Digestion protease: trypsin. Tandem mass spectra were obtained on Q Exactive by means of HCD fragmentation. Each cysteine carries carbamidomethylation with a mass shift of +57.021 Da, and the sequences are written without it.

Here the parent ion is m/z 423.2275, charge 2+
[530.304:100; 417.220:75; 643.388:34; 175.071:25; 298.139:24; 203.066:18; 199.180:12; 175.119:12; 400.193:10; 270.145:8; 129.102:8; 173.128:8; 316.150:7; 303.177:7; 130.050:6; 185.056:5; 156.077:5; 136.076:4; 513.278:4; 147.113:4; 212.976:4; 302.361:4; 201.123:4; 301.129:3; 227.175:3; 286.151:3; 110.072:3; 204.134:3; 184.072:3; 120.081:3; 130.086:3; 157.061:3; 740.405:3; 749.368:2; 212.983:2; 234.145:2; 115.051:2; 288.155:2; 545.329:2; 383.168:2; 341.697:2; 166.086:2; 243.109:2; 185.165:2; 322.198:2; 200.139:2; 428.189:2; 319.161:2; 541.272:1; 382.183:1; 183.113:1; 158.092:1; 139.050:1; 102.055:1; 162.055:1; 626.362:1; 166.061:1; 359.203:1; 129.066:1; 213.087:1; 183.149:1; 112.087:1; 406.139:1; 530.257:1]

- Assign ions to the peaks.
  175.119 -> y1 +R, 303.177 -> y2 +Q, 417.220 -> y3 +N, 530.304 -> y4 +I, 643.388 -> y5 +L, 322.198 -> y5++, 203.066 -> b2 +DS, 316.150 -> b3 +L, 158.092 -> y1-NH3, 286.151 -> y2-NH3, 400.193 -> y3-NH3, 513.278 -> y4-NH3, 626.362 -> y5-NH3, 185.056 -> b2-H2O, 298.139 -> b3-H2O, 175.071 -> a2, 288.155 -> a3, 173.128 -> int(SL-CO), 183.113 -> int(SL-H2O), 199.180 -> int(LI-CO), 201.123 -> int(SL), 227.175 -> int(LI), 243.109 -> int(NQ), 112.087 -> imm R-NH3

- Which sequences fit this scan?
  * DSLINQR (0.99)